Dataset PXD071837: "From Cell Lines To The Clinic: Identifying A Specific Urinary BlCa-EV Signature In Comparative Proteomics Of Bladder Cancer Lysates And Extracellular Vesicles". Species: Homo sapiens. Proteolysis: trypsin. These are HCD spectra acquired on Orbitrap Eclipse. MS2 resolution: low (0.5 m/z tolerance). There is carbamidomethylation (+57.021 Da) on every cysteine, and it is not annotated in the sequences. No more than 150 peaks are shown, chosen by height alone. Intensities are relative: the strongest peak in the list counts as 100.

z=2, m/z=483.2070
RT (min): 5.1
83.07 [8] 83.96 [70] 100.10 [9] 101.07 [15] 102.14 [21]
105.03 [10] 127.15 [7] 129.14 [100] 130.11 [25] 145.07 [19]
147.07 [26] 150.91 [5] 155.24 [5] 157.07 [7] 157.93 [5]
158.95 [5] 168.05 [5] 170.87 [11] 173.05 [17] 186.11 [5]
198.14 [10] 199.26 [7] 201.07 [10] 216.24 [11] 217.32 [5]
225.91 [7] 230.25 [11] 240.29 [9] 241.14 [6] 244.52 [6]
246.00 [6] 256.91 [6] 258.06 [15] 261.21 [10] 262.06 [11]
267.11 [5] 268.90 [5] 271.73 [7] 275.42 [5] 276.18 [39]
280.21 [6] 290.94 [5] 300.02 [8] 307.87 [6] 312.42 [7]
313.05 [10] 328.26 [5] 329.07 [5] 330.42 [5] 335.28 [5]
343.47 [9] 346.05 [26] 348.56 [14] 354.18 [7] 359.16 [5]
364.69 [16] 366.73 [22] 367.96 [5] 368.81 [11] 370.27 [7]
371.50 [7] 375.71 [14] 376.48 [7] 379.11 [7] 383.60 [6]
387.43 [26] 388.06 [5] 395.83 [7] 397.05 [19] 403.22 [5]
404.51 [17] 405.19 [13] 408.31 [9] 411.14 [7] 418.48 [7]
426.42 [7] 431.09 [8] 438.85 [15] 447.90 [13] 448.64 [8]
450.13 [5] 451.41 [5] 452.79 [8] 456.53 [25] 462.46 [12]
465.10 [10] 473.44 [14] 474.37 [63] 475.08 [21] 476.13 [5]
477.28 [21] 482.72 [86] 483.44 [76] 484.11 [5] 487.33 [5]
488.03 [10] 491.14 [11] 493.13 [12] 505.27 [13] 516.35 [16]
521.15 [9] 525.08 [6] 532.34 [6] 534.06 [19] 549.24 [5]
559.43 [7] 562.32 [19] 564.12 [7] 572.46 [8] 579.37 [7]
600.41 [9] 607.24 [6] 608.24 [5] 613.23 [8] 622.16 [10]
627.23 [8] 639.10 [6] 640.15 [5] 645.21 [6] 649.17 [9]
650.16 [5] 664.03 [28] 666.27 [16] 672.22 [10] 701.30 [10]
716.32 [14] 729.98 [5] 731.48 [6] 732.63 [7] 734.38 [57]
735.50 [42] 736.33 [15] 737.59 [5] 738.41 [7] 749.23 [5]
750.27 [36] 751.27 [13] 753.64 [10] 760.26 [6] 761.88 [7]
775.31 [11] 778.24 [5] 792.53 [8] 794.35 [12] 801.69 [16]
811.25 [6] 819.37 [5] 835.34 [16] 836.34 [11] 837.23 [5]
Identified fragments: 147.07 y1 +K, 276.18 y2 +E, 405.19 y3 +E, 534.06 y4 +E, 750.27 y6 +SE, 216.24 b2 +QS, 129.14 y1-H2O, 645.21 y5-H2O, 198.14 b2-H2O, 672.22 b6-H2O, 101.07 a1, 474.37 parent-H2O++, 751.27 y6 13C
Top hit: QSSEEEEK
Conf.: 0.95
Could also be: none found
Calculated monoisotopic mass: 964.3985 Da
Mass error: +0.9 ppm
Explained intensity: 19%
Backbone bonds with an ion: 5 of 7
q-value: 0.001
From protein: Zinc transporter SLC39A7 (SLC39A7, Q92504)
Protein's organism: Homo sapiens
Precursor neutral mass: 964.399 Da